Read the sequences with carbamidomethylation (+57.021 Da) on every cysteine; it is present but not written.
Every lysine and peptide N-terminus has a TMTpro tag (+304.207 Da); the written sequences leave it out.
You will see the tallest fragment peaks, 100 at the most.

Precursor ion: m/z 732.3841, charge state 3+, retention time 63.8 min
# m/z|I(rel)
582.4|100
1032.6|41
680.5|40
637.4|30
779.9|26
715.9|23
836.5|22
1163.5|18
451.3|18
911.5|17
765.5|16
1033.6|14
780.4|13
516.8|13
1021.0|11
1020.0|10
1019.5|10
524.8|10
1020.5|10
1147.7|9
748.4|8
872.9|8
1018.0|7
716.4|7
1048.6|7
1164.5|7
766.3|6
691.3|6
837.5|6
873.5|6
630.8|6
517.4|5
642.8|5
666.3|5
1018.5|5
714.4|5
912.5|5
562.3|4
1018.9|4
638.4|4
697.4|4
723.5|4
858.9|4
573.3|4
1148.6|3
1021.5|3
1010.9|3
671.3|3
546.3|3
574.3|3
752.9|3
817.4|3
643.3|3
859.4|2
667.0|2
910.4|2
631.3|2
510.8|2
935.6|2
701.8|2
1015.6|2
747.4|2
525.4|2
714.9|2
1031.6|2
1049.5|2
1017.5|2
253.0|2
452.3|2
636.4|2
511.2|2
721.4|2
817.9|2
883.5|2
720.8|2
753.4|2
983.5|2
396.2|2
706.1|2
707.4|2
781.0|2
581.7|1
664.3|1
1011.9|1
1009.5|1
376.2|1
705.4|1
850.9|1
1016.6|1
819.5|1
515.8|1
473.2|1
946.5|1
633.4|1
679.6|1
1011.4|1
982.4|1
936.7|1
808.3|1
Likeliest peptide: AGEEGYHDPVAQWK
Conf.: very strong, 99%
Modified residues: only the fixed ones
Error: +0.0 ppm
Intensity explained: 67%
Cleavages seen: 12 of 13
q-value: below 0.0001
Protein match: Glucose/Sorbosone dehydrogenase domain-containing protein (KY5_5667c, A0A291QGX3)
Residues: 277-290
Organism: Streptomyces formicae
Observed mass: 2194.130 Da
Order taken from the database: G2-E3
Fragment matches:
582.4: b8^2
1032.6: y6
680.5: b10^2
637.4: y2
779.9: b12^2
836.5: y4
1163.5: b8
451.3: y1
911.5: b6
765.5: y3
1033.6: y6+i
516.8: y6^2
524.8: b7^2
1147.7: y7
748.4: b5
1048.6: b7
1164.5: b8+i
766.3: y3+i
691.3: b4
837.5: y4+i
630.8: b9^2
642.8: y8^2
912.5: b6+i
562.3: b3
638.4: y2+i
1148.6: y7+i
752.9: y10^2
817.4: y11^2
910.4: y13^2
935.6: y5
1015.6: y6-17
1049.5: b7+i
452.3: y1+i
1016.6: y6-17+i
936.7: y5+i

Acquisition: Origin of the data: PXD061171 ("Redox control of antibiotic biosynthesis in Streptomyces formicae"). Biological source: Streptomyces formicae. Enzyme: trypsin. Run on Orbitrap Eclipse, fragmented with CID. Fragment m/z values are accurate only to about 0.5.